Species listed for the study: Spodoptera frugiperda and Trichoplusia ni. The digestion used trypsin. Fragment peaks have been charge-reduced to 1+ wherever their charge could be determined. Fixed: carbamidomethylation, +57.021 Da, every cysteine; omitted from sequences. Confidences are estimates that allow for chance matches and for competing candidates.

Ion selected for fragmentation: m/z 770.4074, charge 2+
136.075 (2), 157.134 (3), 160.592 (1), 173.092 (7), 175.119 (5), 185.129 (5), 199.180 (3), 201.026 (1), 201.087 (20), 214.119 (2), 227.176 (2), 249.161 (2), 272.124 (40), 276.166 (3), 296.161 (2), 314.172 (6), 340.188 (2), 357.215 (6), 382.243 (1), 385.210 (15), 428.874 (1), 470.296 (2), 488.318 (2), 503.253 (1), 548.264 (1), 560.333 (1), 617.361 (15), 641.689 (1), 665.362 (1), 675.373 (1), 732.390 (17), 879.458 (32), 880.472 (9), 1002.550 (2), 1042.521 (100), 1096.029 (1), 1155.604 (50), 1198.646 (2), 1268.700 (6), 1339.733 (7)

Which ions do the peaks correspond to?
y8 = 1042.52 | y9 = 1155.60 | b3 = 272.12 | y7 = 879.46 | b2 = 201.09 | y6 = 732.39 | b4 = 385.21 | y5 = 617.36 | y11 = 1339.73 | a2 = 173.09 | y10 = 1268.70 | a4 = 357.22 | int(EAL) = 314.17 | y1 = 175.12 | int(AL) = 185.13 | int(AL-CO) = 157.13 | int(LL-CO) = 199.18 | y2 = 276.17 | y4 = 488.32 | immonium Y = 136.08 | int(LL) = 227.18 | int(EAL-H2O) = 296.16

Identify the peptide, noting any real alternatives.
1. AEALLYFDELVTR: 99%

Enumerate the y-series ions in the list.
y1, y2, y4, y5, y6, y7, y8, y9, y10 and y11.

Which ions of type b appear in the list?
b2, b3 and b4.

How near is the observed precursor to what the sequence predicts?
m/z (calc) = 770.4063; error = +1.4 ppm.